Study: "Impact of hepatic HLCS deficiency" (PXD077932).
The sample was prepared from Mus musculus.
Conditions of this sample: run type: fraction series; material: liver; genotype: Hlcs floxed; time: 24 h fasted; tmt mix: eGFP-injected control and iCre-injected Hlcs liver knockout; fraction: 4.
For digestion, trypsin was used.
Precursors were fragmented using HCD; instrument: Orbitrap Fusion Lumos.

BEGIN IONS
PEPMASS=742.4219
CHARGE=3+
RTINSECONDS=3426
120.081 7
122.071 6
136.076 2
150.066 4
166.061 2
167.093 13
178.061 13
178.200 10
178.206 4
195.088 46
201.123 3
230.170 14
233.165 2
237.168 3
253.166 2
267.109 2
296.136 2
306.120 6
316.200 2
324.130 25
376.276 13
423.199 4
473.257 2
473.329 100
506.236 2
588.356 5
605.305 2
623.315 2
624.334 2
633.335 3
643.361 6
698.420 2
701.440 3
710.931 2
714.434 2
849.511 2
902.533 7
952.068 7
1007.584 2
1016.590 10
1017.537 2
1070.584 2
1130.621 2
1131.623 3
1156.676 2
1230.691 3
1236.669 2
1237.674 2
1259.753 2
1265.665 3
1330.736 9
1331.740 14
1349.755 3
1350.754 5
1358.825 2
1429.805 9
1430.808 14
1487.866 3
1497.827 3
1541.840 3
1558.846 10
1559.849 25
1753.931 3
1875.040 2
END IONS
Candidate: GHEVTVLRPSTSIFLDPK[TMT6plex]
Estimated confidence: probable, 90%
Modified residues: a TMT 6/10/11-plex tag on K18
Molecular formula: C98[13C]4H166N25[15N]O29
Monoisotopic mass: 2224.2419 Da
Precursor error: +0.9 ppm
Matched intensity: 54%
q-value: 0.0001
Protein: UDP-glucuronosyltransferase (Ugt2b36, Q3UEP4)
Residues: 50-67
Protein's organism: Mus musculus
Explained peaks:
- imm F, 120.081
- a2, 167.093
- b2, 195.088
- internal VT, 201.123
- tag ion, 230.170
- y2^2, 237.168
- internal HE, 267.109
- a3, 296.136
- b3-H2O, 306.120
- b3, 324.130
- y1, 376.276
- b4, 423.199
- y2, 473.329
- b5-H2O, 506.236
- y3, 588.356
- b6-H2O, 605.305
- b6, 623.315
- y4, 701.440
- y16-NH3^2, 1007.584